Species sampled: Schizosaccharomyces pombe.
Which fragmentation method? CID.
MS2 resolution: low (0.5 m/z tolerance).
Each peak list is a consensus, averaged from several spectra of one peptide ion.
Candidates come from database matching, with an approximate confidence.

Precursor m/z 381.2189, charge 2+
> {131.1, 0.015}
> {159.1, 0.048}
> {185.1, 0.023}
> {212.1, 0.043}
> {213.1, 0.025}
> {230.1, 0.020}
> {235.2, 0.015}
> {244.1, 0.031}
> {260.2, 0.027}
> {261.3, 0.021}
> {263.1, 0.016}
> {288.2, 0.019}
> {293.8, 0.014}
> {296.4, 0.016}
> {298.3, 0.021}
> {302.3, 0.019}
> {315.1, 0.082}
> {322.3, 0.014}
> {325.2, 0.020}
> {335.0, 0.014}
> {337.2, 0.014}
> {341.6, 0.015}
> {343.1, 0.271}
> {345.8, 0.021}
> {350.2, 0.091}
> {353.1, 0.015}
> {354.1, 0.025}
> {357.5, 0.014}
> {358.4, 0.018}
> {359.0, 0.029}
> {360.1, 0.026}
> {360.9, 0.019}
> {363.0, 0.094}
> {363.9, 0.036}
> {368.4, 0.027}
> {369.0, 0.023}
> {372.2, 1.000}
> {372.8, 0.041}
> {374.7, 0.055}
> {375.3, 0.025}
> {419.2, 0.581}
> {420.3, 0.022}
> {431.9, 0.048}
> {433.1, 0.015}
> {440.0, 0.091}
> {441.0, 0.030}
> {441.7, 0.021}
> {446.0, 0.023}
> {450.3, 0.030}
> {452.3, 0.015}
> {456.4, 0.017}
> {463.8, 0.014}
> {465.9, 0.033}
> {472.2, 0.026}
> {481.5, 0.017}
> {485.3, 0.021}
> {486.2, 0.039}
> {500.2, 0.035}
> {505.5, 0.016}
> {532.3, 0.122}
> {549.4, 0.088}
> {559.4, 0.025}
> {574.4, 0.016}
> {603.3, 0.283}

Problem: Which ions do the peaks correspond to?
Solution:
* 159.1 = b2
* 212.1 = b3-H2O
* 315.1 = a4
* 343.1 = b4
* 372.2 = prec-H2O²⁺
* 419.2 = y3
* 420.3 = y3 isotope
* 532.3 = y4
* 603.3 = y5

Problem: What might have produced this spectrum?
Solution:
- GTALPFR	0.98

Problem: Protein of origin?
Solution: Serine/threonine-protein kinase ppk29 (ppk29, Q9USS2), residues 304 to 310.

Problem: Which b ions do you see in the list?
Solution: b2 and b4.

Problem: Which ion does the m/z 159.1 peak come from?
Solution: The ion b2 accounts for m/z 159.1: the first 2 residues (GT), charge 1+.

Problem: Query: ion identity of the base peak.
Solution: Ion prec-H2O²⁺ is the peak at m/z 372.2: the whole peptide after loss of water.